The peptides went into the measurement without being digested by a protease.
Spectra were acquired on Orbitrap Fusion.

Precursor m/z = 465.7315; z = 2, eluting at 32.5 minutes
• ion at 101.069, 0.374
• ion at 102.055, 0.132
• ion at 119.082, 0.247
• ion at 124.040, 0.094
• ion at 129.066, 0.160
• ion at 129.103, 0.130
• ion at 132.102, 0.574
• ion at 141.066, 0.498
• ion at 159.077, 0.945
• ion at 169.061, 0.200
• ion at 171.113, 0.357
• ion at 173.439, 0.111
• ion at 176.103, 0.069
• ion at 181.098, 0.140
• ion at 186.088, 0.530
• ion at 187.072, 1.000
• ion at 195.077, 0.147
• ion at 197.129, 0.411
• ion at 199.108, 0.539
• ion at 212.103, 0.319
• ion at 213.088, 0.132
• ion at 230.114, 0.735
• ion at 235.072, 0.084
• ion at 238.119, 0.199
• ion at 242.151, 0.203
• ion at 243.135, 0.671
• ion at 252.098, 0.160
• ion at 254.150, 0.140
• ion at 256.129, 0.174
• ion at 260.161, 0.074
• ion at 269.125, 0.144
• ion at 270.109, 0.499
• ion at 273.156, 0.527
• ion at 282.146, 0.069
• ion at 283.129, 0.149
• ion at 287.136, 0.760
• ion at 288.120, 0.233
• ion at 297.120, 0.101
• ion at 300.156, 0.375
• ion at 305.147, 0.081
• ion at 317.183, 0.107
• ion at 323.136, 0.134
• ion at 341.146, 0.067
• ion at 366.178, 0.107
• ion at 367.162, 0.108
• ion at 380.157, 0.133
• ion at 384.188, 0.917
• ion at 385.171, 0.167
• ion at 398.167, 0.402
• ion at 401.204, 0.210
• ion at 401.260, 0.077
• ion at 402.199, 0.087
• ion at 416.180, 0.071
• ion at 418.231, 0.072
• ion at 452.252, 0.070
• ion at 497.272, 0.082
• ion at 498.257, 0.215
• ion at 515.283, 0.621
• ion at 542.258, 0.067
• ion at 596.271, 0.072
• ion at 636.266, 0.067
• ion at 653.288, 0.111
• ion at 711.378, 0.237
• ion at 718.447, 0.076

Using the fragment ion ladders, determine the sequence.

With m/z 465.7315 and charge 2+, the precursor has a neutral mass of 929.448 Da.

We read the y series from the C-terminus, starting from water plus a proton (19.018):
y1 132.102: +113.084 = L/I
y2 260.161: +128.059 = Q
y3 317.183: +57.022 = G
y4 418.231: +101.048 = T
y5 515.283: +97.052 = P
Whole peptide (MH+) minus the last y ion: 415.17 = residues not identified by this step

b-ion series, N-terminus onward, starting at 1.007 (a proton):
b? 187.072: +186.065 = perhaps W, or A + D, or E + G (order unknown)
b? 288.120: +101.048 = T
b? 416.180: +128.060 = Q

These steps get as far as [gap 186.065]TQPTGQL, leaving the gaps open. I and L are not distinguished.

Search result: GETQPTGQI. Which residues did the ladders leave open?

- GE: calculated 186.064, observed 186.065
Its calculated mass is 929.445 Da, and the precursor gives 929.448.

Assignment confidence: 0.99
What each peak is:
187.072	b2
159.077	a2
384.188	internal-QPTG
287.136	internal-TGQ
243.135	y2-NH3
515.283	y5
132.102	y1
270.109	b3-H2O
398.167	b4-H2O
300.156	y3-NH3
288.120	b3
498.257	y5-NH3
401.204	y4-NH3
242.151	y2-H2O
169.061	b2-H2O
238.119	internal-PTG-H2O
256.129	internal-PTG
269.125	internal-TGQ-H2O
102.055	immonium E
653.288	b7-H2O
317.183	y3
497.272	y5-H2O
260.161	y2
596.271	b6-H2O
418.231	y4
416.180	b4